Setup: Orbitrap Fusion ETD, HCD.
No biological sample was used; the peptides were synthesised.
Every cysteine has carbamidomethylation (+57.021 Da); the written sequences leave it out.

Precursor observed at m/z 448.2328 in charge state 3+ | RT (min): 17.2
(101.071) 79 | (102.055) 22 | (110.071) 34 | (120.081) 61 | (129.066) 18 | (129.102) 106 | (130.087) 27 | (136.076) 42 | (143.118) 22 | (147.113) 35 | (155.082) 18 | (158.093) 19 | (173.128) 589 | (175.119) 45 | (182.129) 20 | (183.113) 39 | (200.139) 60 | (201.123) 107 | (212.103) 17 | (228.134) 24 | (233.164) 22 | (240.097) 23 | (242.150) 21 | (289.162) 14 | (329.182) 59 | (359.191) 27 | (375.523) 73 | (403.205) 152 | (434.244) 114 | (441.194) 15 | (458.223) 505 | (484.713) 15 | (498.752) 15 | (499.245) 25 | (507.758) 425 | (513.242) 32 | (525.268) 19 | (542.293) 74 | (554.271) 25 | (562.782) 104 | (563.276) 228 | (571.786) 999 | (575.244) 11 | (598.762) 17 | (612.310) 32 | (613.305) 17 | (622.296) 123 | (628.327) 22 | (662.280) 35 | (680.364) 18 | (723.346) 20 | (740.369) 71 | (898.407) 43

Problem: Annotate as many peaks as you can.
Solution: 175.119 (y(1)) | 289.162 (y(3)) | 403.205 (y(5)) | 662.280 (y(8)) | 458.223 (y(10)²⁺) | 507.758 (y(11)²⁺) | 571.786 (y(12)²⁺) | 628.327 (y(13)²⁺) | 201.123 (b(2)) | 329.182 (b(3)) | 158.093 (y(1)-NH3) | 898.407 (y(10)-NH3) | 498.752 (y(11)-H2O²⁺) | 562.782 (y(12)-H2O²⁺) | 563.276 (y(12)-NH3²⁺) | 183.113 (b(2)-H2O) | 173.128 (a(2)) | 200.139 (internal QV-CO) | 228.134 (internal QV) | 242.150 (internal LQ) | 513.242 (internal PRSGD) | 101.071 (immonium Q)

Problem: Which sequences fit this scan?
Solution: SLQVPRSGDGGGGR
Reliability: 99%